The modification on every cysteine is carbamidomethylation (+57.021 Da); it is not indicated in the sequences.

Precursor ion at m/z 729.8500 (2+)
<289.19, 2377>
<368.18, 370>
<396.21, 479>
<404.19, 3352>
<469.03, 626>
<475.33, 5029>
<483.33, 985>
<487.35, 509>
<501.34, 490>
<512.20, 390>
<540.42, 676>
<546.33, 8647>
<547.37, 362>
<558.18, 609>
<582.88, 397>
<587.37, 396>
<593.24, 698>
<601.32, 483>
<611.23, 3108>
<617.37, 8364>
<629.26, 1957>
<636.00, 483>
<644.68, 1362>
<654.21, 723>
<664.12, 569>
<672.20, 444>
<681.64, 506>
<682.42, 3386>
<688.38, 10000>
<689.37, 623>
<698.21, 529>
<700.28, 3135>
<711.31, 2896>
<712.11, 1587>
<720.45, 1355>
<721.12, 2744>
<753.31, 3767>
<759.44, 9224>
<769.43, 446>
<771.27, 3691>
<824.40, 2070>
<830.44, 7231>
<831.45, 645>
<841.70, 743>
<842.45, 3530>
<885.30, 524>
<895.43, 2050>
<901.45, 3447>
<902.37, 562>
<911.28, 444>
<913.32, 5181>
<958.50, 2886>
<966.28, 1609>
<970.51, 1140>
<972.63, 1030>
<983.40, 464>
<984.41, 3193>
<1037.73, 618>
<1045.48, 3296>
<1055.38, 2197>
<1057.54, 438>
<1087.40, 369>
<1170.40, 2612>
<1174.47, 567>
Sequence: GLGGESGAAAAAAADGGR - 0.99
Modifications: none; Molecular formula: C57H95N21O24; Calculated monoisotopic mass: 1457.6859 Da; Backbone bonds with an ion: 13 of 17; Source protein: Major ampullate spidroin 3B variant 1 (MaSp3B1, A0A8X6WL15); Species: Trichonephila clavipes; Observed mass: 1457.685 Da
Peak labels:
<289.19, 2377> (y3)
<368.18, 370> (unknown)
<396.21, 479> (b5-H2O)
<404.19, 3352> (y4)
<469.03, 626> (unknown)
<475.33, 5029> (y5)
<483.33, 985> (b6-H2O)
<487.35, 509> (unknown)
<501.34, 490> (b6)
<512.20, 390> (unknown)
<540.42, 676> (b7-H2O)
<546.33, 8647> (y6)
<547.37, 362> (y6 isotope)
<558.18, 609> (b7)
<582.88, 397> (unknown)
<587.37, 396> (unknown)
<593.24, 698> (unknown)
<601.32, 483> (a8)
<611.23, 3108> (b8-H2O)
<617.37, 8364> (y7)
<629.26, 1957> (b8)
<636.00, 483> (unknown)
<644.68, 1362> (y16++)
<654.21, 723> (unknown)
<664.12, 569> (unknown)
<672.20, 444> (unknown)
<681.64, 506> (unknown)
<682.42, 3386> (b9-H2O)
<688.38, 10000> (y8)
<689.37, 623> (y8 isotope)
<698.21, 529> (unknown)
<700.28, 3135> (b9)
<711.31, 2896> (unknown)
<712.11, 1587> (unknown)
<720.45, 1355> (unknown)
<721.12, 2744> (p-H2O++)
<753.31, 3767> (b10-H2O)
<759.44, 9224> (y9)
<769.43, 446> (unknown)
<771.27, 3691> (b10)
<824.40, 2070> (b11-H2O)
<830.44, 7231> (y10)
<831.45, 645> (y10 isotope)
<841.70, 743> (unknown)
<842.45, 3530> (b11)
<885.30, 524> (unknown)
<895.43, 2050> (b12-H2O)
<901.45, 3447> (y11)
<902.37, 562> (y11 isotope)
<911.28, 444> (unknown)
<913.32, 5181> (b12)
<958.50, 2886> (y12)
<966.28, 1609> (b13-H2O)
<970.51, 1140> (unknown)
<972.63, 1030> (unknown)
<983.40, 464> (unknown)
<984.41, 3193> (b13)
<1037.73, 618> (unknown)
<1045.48, 3296> (y13)
<1055.38, 2197> (b14)
<1057.54, 438> (unknown)
<1087.40, 369> (unknown)
<1170.40, 2612> (b15)
<1174.47, 567> (y14)

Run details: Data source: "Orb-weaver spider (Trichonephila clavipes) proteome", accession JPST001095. The sample was sourced from Trichonephila clavipes. Sample conditions: material: dragline silk. Enzymatic digestion was performed using trypsin. What were the spectra measured on? LTQ Orbitrap. Fragment tolerance: 0.5 m/z.